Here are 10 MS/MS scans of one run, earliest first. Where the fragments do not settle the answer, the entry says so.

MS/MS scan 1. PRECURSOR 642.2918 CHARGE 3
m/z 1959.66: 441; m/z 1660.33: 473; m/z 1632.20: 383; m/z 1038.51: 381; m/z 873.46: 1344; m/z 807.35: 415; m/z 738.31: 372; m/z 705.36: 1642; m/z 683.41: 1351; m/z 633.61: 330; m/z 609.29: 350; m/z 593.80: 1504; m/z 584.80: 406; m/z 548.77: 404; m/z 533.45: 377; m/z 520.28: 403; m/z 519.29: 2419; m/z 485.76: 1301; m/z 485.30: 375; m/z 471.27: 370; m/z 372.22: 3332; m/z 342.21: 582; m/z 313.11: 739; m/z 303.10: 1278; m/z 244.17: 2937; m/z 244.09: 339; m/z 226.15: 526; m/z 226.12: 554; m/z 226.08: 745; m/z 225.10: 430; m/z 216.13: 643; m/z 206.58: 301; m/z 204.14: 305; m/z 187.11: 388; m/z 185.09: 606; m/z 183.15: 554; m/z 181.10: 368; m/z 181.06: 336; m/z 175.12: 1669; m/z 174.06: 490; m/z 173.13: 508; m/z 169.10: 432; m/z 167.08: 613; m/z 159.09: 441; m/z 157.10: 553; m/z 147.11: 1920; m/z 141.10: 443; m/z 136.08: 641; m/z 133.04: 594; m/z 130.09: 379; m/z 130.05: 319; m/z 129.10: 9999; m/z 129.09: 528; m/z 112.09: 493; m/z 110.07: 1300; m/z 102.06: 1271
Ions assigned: 129.10 is y(1)-H2O; 372.22 is y(4); 147.11 is y(1); 683.41 is y(7); 133.04 is imm(C(cam)); 342.21 is y(7) 2+; 169.10 is b(2)-H2O; 187.11 is b(2); 130.09 is y(1)-NH3; 485.30 is y(5); 204.14 is y(2)
Potential peptides: {"VSSSS[Phospho]PQSGC[Carbamidomethyl]PSPTIPAGK as its M+1 isotope": "40%", "VSSSSPQSGC[Carbamidomethyl]PS[Phospho]PTIPAGK as its M+1 isotope": "30%", "VSSS[Phospho]SPQSGC[Carbamidomethyl]PSPTIPAGK as its M+1 isotope": "10%", "VSSSSPQS[Phospho]GC[Carbamidomethyl]PSPTIPAGK as its M+1 isotope": "5%"}
Localization is not certain.
Precursor neutral mass: 1923.854 Da (M+1 peak)

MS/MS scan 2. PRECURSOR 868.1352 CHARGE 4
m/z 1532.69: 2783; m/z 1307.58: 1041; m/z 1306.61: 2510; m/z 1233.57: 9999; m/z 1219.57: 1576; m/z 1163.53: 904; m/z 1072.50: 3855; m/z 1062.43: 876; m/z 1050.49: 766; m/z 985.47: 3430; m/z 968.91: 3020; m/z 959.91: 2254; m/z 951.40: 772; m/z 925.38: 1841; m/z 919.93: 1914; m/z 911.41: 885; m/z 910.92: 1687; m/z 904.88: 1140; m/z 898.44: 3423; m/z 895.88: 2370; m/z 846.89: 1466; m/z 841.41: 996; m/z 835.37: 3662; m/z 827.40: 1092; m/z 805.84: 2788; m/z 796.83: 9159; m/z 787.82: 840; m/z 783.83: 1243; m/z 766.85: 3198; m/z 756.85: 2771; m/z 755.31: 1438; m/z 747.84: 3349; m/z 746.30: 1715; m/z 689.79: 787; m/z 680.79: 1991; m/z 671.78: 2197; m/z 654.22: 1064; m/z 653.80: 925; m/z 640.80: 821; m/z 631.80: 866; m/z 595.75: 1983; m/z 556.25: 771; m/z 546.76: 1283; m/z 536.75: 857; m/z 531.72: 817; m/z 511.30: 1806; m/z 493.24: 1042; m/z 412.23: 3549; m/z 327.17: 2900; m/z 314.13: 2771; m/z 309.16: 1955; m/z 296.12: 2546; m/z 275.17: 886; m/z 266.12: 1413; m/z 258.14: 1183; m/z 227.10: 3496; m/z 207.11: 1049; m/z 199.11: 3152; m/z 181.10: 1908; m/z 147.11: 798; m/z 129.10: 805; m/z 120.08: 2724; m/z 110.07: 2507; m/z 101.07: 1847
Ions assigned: 796.83 is b(14)-H2O 2+; 1072.50 is y(10); 412.23 is y(3); 227.10 is internal PE; 985.47 is y(9); 898.44 is y(8); 766.85 is y(14) 2+; 199.11 is internal TP; 968.91 is b(17) 2+; 327.17 is internal PTQ; 805.84 is b(14) 2+; 1532.69 is y(14); 314.13 is internal PES; 756.85 is b(14)-H3PO4 2+; 120.08 is imm(F); 296.12 is internal PES-H2O; 1306.61 is y(12); 110.07 is imm(H); 895.88 is b(16)-H2O 2+; 959.91 is b(17)-H2O 2+; 680.79 is b(12)-H2O 2+; 595.75 is b(10) 2+; 309.16 is internal PTQ-H2O; 919.93 is b(17)-H3PO4 2+; 181.10 is internal TP-H2O; 101.07 is imm(Q); 925.38 is b(8); 511.30 is y(4); 746.30 is b(13)-H2O 2+; 1219.57 is y(11); 755.31 is b(13) 2+; 266.12 is internal HQ; 546.76 is b(10)-H3PO4 2+; 258.14 is y(2)-NH3; 904.88 is b(16) 2+; 827.40 is b(8)-H3PO4; 654.22 is b(5); 493.24 is y(9) 2+; 841.41 is y(7); 653.80 is y(12) 2+; 275.17 is y(2); 1062.43 is b(9); 536.75 is y(10) 2+; 640.80 is b(12)-H3PO4 2+; 531.72 is b(9) 2+; 129.10 is y(1)-H2O; 147.11 is y(1); 689.79 is b(12) 2+; 556.25 is b(5)-H3PO4
Potential peptides: {"RTNS[Phospho]DSALHQSTMTPTQPESFSSGSQDVHQK as its M+1 isotope": "55%", "RT[Phospho]NSDSALHQSTMTPTQPESFSSGSQDVHQK as its M+1 isotope": "35%", "RTNSDS[Phospho]ALHQSTMTPTQPESFSSGSQDVHQK as its M+1 isotope": "5%"}
Localization is not certain.
Protein: CREB-regulated transcription coactivator 1 (CRTC1, Q6UUV9); Precursor neutral mass: 3468.512 Da (M+1 peak)

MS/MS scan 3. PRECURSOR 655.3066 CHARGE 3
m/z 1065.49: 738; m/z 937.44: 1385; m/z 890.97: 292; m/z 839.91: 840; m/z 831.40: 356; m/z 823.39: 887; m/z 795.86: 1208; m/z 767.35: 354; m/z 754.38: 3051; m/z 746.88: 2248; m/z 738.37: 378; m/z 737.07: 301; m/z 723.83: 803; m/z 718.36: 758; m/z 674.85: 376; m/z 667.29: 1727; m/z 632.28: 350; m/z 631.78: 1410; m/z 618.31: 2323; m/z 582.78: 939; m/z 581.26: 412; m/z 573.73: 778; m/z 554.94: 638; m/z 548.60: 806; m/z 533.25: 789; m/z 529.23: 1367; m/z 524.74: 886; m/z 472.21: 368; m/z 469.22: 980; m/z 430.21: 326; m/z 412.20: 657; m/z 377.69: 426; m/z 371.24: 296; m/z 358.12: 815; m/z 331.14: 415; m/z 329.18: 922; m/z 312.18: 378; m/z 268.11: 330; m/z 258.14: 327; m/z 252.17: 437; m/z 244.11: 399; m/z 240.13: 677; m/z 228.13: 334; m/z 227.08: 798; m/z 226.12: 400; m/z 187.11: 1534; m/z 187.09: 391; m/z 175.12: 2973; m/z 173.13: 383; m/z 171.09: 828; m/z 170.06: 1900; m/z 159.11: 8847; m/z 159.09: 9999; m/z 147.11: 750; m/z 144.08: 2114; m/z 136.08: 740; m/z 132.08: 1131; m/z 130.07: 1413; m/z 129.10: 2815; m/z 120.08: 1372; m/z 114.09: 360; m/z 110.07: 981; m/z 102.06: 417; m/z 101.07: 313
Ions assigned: 159.09 is imm(W); 159.11 is a(2); 754.38 is y(6); 175.12 is y(1); 618.31 is y(11)-H3PO4 2+; 746.88 is y(14)-H3PO4 2+; 667.29 is y(11) 2+; 187.11 is b(2); 631.78 is y(10) 2+; 937.44 is y(8)-H3PO4; 529.23 is y(4); 795.86 is y(14) 2+; 110.07 is imm(H); 469.22 is y(8)-H3PO4 2+; 582.78 is y(10)-H3PO4 2+; 329.18 is internal GSLA; 823.39 is y(7)-H3PO4; 839.91 is y(15)-H3PO4 2+; 723.83 is y(12) 2+; 533.25 is y(9)-H3PO4 2+; 573.73 is y(9)-NH3 2+; 718.36 is y(13)-H3PO4 2+; 240.13 is internal GSL-H2O; 377.69 is y(6) 2+; 331.14 is internal WGS; 244.11 is internal WG; 312.18 is y(2); 674.85 is y(12)-H3PO4 2+; 472.21 is y(3); 767.35 is y(13) 2+; 228.13 is internal VQ; 258.14 is internal GSL; 430.21 is b(4); 101.07 is imm(Q)
Potential peptides: {"SVWGSLAVQNS[Phospho]PKGC[Carbamidomethyl]HR as its M+1 isotope": "99%"}
Elemental formula: C80H128N27O27PS; Protein: Negative elongation factor E (NELFE, P18615); Precursor neutral mass: 1962.898 Da (M+1 peak)

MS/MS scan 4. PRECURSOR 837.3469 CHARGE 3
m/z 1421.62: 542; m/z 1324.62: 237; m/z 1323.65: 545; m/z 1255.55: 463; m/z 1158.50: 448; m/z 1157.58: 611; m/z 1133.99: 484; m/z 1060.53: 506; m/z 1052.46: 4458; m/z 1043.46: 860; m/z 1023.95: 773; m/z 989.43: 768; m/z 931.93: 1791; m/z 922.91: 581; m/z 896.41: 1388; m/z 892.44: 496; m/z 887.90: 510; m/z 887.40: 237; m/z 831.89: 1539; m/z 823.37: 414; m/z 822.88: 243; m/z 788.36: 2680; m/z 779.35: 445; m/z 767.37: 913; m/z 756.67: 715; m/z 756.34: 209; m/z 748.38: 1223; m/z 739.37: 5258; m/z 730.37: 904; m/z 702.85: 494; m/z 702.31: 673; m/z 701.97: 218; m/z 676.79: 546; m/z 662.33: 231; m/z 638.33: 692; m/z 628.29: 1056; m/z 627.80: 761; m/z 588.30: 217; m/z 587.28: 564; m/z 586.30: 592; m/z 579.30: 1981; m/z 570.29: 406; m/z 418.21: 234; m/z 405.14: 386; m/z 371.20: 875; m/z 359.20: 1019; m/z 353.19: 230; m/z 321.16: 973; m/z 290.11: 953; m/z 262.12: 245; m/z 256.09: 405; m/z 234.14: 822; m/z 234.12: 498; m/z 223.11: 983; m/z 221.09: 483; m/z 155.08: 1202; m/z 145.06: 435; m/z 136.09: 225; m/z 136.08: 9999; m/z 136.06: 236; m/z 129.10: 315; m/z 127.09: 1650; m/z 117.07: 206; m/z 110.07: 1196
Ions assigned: 136.08 is imm(Y); 1052.46 is y(18)-H3PO4 2+; 931.93 is y(15) 2+; 831.89 is y(13) 2+; 896.41 is y(14) 2+; 110.07 is imm(H); 290.11 is b(3)-H2O; 767.37 is y(12) 2+; 371.20 is y(3); 234.14 is y(2); 1023.95 is y(17)-H3PO4 2+; 989.43 is y(16) 2+; 638.33 is y(10) 2+; 922.91 is y(15)-H2O 2+; 587.28 is y(5); 887.90 is y(14)-NH3 2+; 702.85 is y(11) 2+; 1133.99 is y(19)-H3PO4 2+; 221.09 is internal YG; 145.06 is b(2); 823.37 is y(13)-NH3 2+; 129.10 is y(1)-H2O; 822.88 is y(13)-H2O 2+; 887.40 is y(14)-H2O 2+; 353.19 is y(3)-H2O; 117.07 is a(2)
Potential peptides: {"GSYGS[Phospho]DAEEEEYRQQLSEHSK as its M+1 isotope": "99%"}
Elemental formula: C100H150N29O45P; Protein: Tight junction protein 2 (TJP2, Q9UDY2); Precursor neutral mass: 2509.019 Da (M+1 peak)

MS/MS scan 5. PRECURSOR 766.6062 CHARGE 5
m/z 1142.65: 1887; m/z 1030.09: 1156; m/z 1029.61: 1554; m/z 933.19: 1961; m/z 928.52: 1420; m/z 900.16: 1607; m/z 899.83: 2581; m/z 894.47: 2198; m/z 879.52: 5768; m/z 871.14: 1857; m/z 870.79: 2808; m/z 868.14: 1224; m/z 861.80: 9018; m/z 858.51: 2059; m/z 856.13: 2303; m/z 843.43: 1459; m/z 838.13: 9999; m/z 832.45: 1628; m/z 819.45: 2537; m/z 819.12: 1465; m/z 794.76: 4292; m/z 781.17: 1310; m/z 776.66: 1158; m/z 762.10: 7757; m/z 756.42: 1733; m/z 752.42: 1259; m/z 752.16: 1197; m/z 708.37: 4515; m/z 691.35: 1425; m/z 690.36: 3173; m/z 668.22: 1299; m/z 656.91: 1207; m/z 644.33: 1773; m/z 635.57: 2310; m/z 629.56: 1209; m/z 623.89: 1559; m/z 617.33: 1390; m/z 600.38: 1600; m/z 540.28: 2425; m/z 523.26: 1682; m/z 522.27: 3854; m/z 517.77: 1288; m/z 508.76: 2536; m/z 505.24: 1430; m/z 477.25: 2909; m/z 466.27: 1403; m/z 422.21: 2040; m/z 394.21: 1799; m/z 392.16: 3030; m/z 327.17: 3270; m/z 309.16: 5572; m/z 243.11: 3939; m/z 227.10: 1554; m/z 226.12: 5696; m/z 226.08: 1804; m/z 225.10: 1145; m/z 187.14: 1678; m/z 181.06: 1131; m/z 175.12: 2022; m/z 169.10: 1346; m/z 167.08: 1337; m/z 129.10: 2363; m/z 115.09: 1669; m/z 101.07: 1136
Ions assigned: 879.52 is y(16)-H3PO4 2+; 309.16 is internal PQT-H2O; 708.37 is b(7); 794.76 is y(21) 3+; 243.11 is b(2); 522.27 is b(5)-H2O; 327.17 is internal PQT; 690.36 is b(7)-H2O; 392.16 is internal T[Phospho]LP; 870.79 is y(24) 3+; 540.28 is b(5); 894.47 is y(25) 3+; 175.12 is y(1); 1142.65 is y(21)-H3PO4 2+; 226.08 is b(2)-NH3; 394.21 is internal PAPQ; 600.38 is y(10) 2+; 1029.61 is y(19)-H3PO4 2+; 928.52 is y(16) 2+; 466.27 is internal PSLPA; 225.10 is b(2)-H2O; 101.07 is a(1)
Potential peptides: {"QNPSLPAPQTLAGGNPETAQPHAGT[Phospho]LPRPRPVPKPR as its M+1 isotope": "85%"}
Elemental formula: C164H268N53O51P; Protein: Rho GTPase-activating protein 17 (ARHGAP17, Q68EM7); Precursor neutral mass: 3827.995 Da (M+1 peak)

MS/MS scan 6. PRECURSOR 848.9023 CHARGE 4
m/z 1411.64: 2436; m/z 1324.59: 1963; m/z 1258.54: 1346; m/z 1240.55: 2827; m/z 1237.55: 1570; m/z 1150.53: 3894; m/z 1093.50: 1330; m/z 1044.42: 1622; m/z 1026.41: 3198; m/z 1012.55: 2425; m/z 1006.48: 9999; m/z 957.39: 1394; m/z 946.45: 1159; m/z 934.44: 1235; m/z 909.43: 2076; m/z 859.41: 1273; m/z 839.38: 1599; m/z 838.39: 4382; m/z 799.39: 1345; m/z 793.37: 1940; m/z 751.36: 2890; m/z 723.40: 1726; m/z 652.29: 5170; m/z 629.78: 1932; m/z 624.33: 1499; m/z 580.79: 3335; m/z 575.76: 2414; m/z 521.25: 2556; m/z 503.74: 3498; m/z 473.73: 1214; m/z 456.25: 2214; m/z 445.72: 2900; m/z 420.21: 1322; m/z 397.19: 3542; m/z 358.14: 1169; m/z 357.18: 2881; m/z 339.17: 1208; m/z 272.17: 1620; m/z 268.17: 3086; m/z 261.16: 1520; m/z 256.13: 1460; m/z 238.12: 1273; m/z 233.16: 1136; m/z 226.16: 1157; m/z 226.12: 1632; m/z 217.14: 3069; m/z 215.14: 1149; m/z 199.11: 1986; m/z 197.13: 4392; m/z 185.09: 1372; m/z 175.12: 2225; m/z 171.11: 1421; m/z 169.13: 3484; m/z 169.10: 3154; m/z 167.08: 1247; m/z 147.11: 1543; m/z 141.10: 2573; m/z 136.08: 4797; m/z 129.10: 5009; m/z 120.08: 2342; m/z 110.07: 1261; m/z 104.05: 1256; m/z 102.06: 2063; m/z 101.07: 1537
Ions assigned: 1006.48 is y(9); 652.29 is y(5); 197.13 is internal PV; 838.39 is y(7); 1150.53 is y(11); 503.74 is y(9) 2+; 169.13 is internal PV-CO; 580.79 is b(12)-H3PO4 2+; 1026.41 is b(10)-H2O; 169.10 is internal AP; 268.17 is internal PVA; 751.36 is y(6); 357.18 is internal APTS; 1240.55 is b(12)-H2O; 141.10 is internal AP-CO; 521.25 is y(4); 1411.64 is y(14); 175.12 is y(1); 456.25 is internal PTSAV; 909.43 is y(8); 199.11 is internal TP; 1324.59 is y(13); 629.78 is b(12) 2+; 1044.42 is b(10); 1237.55 is y(12); 256.13 is internal SPA; 171.11 is internal VA; 957.39 is b(9); 185.09 is internal SP; 1258.54 is b(12); 1093.50 is y(10); 420.21 is y(3); 238.12 is internal SPA-H2O; 859.41 is b(9)-H3PO4; 104.05 is imm(M); 167.08 is internal SP-H2O; 473.73 is b(10)-H3PO4 2+; 946.45 is b(10)-H3PO4; 215.14 is internal IT
Potential peptides: {"KLS[Phospho]TTGSSDSITPVAPTSAVSSSGSPASVMTNMR as its M+1 isotope": "30%", "KLSTTGS[Phospho]SDSITPVAPTSAVSSSGSPASVMTNMR as its M+1 isotope": "20%", "KLST[Phospho]TGSSDSITPVAPTSAVSSSGSPASVMTNMR as its M+1 isotope": "15%", "KLSTT[Phospho]GSSDSITPVAPTSAVSSSGSPASVMTNMR as its M+1 isotope": "10%"}
Localization is not certain.
Precursor neutral mass: 3391.580 Da (M+1 peak)

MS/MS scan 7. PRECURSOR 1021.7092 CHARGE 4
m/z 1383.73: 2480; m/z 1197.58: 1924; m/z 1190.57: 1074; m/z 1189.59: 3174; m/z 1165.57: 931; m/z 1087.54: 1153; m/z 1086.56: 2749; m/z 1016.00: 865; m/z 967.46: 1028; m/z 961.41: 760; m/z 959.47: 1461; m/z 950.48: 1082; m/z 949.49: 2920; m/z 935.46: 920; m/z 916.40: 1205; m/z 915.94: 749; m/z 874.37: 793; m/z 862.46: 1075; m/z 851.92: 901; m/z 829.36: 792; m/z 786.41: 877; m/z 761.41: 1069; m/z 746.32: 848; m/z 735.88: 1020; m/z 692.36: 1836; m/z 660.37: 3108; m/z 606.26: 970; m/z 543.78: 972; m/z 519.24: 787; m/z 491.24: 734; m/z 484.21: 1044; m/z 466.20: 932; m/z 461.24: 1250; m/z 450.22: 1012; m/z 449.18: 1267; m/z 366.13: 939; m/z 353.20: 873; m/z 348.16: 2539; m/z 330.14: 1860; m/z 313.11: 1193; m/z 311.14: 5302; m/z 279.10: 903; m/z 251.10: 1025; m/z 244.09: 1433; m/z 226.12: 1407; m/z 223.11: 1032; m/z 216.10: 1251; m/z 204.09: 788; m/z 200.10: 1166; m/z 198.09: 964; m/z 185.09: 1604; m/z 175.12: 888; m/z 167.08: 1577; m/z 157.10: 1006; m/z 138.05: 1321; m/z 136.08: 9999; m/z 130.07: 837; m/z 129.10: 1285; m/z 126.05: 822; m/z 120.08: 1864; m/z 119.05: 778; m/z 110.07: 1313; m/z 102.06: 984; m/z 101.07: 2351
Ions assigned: 136.08 is imm(Y); 311.14 is b(3)-NH3; 1189.59 is y(22) 2+; 660.37 is y(6); 949.49 is y(9); 1086.56 is y(10); 348.16 is internal SYP; 1383.73 is y(13); 101.07 is a(1); 330.14 is internal SYP-H2O; 692.36 is y(13) 2+; 185.09 is internal PS; 167.08 is internal PS-H2O; 959.47 is y(18) 2+; 244.09 is internal DQ; 110.07 is imm(H); 216.10 is internal QS; 461.24 is internal PSYL; 200.10 is b(2); 950.48 is y(18)-H2O 2+; 862.46 is y(8); 761.41 is y(7); 484.21 is b(5)-H3PO4; 223.11 is internal SY-CO; 251.10 is internal SY; 735.88 is y(14) 2+; 450.22 is y(4); 157.10 is internal PS-CO; 543.78 is y(10) 2+; 198.09 is internal QS-H2O; 366.13 is internal SYD; 279.10 is internal YD; 851.92 is y(16) 2+; 175.12 is y(1); 786.41 is y(15) 2+; 1016.00 is y(19) 2+; 746.32 is internal PPWSYD; 915.94 is y(17) 2+
Potential peptides: {"QAQSS[Phospho]PPWSYDQSYPSYLSQMTSPSIHSTTPLSSTR as its M+1 isotope": "55%", "QAQS[Phospho]SPPWSYDQSYPSYLSQMTSPSIHSTTPLSSTR as its M+1 isotope": "10%", "QAQSSPPWS[Phospho]YDQSYPSYLSQMTSPSIHSTTPLSSTR as its M+1 isotope": "5%", "QAQSSPPWSYDQS[Phospho]YPSYLSQMTSPSIHSTTPLSSTR as its M+1 isotope": "5%"}
Localization is not certain.
Precursor neutral mass: 4082.808 Da (M+1 peak)

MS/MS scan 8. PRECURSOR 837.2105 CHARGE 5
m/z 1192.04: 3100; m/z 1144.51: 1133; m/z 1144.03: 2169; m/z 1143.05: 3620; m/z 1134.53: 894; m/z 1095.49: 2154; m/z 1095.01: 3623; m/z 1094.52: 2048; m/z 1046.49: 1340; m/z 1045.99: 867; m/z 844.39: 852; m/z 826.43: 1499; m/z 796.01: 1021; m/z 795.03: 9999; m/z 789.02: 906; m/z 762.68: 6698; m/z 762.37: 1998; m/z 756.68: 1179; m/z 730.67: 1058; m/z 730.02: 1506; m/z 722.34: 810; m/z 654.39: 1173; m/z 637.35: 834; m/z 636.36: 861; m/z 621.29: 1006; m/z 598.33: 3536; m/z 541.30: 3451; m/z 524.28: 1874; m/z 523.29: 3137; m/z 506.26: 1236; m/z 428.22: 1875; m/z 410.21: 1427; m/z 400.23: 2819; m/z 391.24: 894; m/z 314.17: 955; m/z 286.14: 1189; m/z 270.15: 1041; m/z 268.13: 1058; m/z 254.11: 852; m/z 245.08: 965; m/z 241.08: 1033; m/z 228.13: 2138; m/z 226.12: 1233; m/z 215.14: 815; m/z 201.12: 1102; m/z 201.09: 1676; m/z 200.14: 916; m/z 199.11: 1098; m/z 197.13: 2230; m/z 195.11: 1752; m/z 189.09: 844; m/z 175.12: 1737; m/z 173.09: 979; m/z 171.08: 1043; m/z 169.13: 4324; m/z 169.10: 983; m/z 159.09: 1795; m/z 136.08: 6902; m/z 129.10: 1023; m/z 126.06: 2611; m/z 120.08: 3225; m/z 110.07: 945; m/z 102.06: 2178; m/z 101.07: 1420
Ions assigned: 795.03 is y(21) 3+; 762.68 is y(20) 3+; 169.13 is internal PV-CO; 1095.01 is y(19) 2+; 1143.05 is y(21)-H3PO4 2+; 598.33 is y(5); 541.30 is b(5); 523.29 is b(5)-H2O; 1192.04 is y(21) 2+; 400.23 is y(3); 197.13 is internal PV; 102.06 is a(1); 228.13 is internal LN; 1094.52 is y(20)-H3PO4 2+; 428.22 is b(4); 159.09 is imm(W); 195.11 is internal PP; 175.12 is y(1); 201.09 is b(2); 826.43 is b(8); 410.21 is b(4)-H2O; 101.07 is imm(Q); 1046.49 is y(19)-H3PO4 2+ isotope; 506.26 is internal PPPVD; 226.12 is internal PQ; 286.14 is internal IGD; 654.39 is b(6); 201.12 is internal IS; 199.11 is internal TP; 171.08 is internal ST-H2O; 621.29 is internal PPPVDD; 173.09 is a(2); 314.17 is b(3); 110.07 is imm(H); 200.14 is internal LN-CO; 391.24 is internal PVPP; 1045.99 is y(19)-H3PO4 2+; 636.36 is b(6)-H2O; 189.09 is internal ST; 637.35 is b(6)-NH3
Potential peptides: {"EALNIIGDISTSTVSTPVPPPVDDTWLQSASSHS[Phospho]PTPQR as its M+1 isotope": "40%", "EALNIIGDISTSTVSTPVPPPVDDTWLQS[Phospho]ASSHSPTPQR as its M+1 isotope": "15%", "EALNIIGDISTSTVSTPVPPPVDDTWLQSASS[Phospho]HSPTPQR as its M+1 isotope": "15%", "EALNIIGDISTSTVSTPVPPPVDDTWLQSAS[Phospho]SHSPTPQR as its M+1 isotope": "15%"}
Localization is not certain.
Precursor neutral mass: 4181.016 Da (M+1 peak)

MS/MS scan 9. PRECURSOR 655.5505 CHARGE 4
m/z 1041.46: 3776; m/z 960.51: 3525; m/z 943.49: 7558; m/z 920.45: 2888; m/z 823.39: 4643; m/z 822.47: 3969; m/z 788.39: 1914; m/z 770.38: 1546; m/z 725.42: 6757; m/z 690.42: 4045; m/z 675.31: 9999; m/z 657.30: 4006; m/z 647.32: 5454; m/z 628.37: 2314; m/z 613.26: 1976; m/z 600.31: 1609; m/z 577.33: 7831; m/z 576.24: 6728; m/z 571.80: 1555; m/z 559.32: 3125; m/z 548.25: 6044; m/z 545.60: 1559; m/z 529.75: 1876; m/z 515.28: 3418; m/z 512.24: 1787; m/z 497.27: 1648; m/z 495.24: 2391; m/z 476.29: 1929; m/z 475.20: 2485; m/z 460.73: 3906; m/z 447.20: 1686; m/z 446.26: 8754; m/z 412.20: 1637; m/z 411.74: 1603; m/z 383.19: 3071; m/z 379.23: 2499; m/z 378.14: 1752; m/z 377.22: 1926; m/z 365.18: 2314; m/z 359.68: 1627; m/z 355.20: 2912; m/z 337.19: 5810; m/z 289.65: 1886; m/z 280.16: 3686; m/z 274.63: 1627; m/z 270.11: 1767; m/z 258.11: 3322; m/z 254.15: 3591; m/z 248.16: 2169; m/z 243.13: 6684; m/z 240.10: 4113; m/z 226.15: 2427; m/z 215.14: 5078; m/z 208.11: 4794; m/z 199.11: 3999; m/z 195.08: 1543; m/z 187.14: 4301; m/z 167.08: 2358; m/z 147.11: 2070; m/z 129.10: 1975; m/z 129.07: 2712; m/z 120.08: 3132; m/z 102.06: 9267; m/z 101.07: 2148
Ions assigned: 675.31 is b(6); 102.06 is imm(E); 446.26 is y(4); 577.33 is b(6)-H3PO4; 725.42 is y(7)-H3PO4; 576.24 is b(5); 243.13 is internal LE; 548.25 is a(5); 647.32 is a(6); 215.14 is internal TI; 187.14 is internal TI-CO; 240.10 is internal EQ-H2O; 690.42 is b(7)-H3PO4; 657.30 is b(6)-H2O; 199.11 is b(2); 822.47 is y(8)-H3PO4; 460.73 is y(8) 2+; 515.28 is y(5)-H3PO4; 258.11 is internal EQ; 920.45 is y(8); 475.20 is internal PS[Phospho]PL; 495.24 is y(9)-H3PO4 2+; 365.18 is b(4)-H3PO4; 628.37 is y(6)-H3PO4; 248.16 is y(2); 101.07 is imm(Q); 147.11 is y(1); 613.26 is y(5); 129.10 is y(1)-H2O; 788.39 is b(7); 378.14 is internal S[Phospho]PL; 412.20 is y(7) 2+; 411.74 is y(8)-H3PO4 2+; 770.38 is b(7)-H2O
Potential peptides: {"TPS[Phospho]PLVLEGTIEQSS[Phospho]PPLS[Phospho]PTTK": "90%"}
Elemental formula: C105H178N25O46P3; Protein: Lymphocyte-specific protein 1 (LSP1, P33241); Precursor neutral mass: 2618.173 Da

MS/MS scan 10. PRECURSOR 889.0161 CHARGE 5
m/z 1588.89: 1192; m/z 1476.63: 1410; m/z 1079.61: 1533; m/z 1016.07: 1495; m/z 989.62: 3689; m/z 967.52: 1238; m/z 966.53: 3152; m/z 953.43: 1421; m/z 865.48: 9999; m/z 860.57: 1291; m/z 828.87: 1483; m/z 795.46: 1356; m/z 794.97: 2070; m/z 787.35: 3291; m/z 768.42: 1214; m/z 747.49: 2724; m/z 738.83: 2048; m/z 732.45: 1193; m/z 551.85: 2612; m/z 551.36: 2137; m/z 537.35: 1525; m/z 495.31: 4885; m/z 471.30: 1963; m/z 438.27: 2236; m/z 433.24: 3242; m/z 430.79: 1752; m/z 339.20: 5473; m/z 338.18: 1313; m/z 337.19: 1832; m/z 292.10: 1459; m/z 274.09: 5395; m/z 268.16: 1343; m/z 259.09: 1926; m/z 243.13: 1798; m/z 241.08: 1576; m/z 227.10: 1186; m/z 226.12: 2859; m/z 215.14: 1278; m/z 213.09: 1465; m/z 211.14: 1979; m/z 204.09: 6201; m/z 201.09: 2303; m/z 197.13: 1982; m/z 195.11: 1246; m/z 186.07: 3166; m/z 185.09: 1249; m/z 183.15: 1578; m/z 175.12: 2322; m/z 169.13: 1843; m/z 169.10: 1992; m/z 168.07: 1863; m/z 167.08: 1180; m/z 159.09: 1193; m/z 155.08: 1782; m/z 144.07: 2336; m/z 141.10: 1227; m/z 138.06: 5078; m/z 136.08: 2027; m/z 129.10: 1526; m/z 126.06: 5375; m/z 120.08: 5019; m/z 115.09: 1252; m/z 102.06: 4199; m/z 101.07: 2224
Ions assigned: 495.31 is b(9) 2+; 102.06 is imm(E); 989.62 is b(9); 787.35 is y(13) 2+; 747.49 is b(7); 551.85 is b(10) 2+; 175.12 is y(1); 738.83 is y(12) 2+; 136.08 is imm(Y); 430.79 is b(8) 2+; 537.35 is b(5); 828.87 is y(14)-H3PO4 2+; 953.43 is y(7); 1476.63 is y(12); 268.16 is internal PAV; 338.18 is y(2); 860.57 is b(8)
Potential peptides: {"RPAVLPLLELVGES[Phospho]GNNTSTDGSLPST[Phospho]PPPAEEEEDELYR as its M+2 isotope": "15%", "RPAVLPLLELVGESGNNTS[Phospho]TDGSLPST[Phospho]PPPAEEEEDELYR as its M+2 isotope": "15%", "RPAVLPLLELVGESGNNTSTDGS[Phospho]LPST[Phospho]PPPAEEEEDELYR as its M+2 isotope": "10%", "RPAVLPLLELVGESGNNTSTDGSLPS[Phospho]T[Phospho]PPPAEEEEDELYR as its M+2 isotope": "10%"}
Localization is not certain.
Precursor neutral mass: 4440.044 Da (M+2 peak)

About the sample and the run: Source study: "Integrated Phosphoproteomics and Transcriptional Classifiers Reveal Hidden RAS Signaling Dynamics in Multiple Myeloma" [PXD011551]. Source organism: Homo sapiens. Experimental condition: health: multiple myeloma; strain: AMO-1; extract: phosphopeptide enrichment (Fe3+-IMAC). enzyme=trypsin. The measurements used Q Exactive Plus as the mass spectrometer and HCD for fragmentation.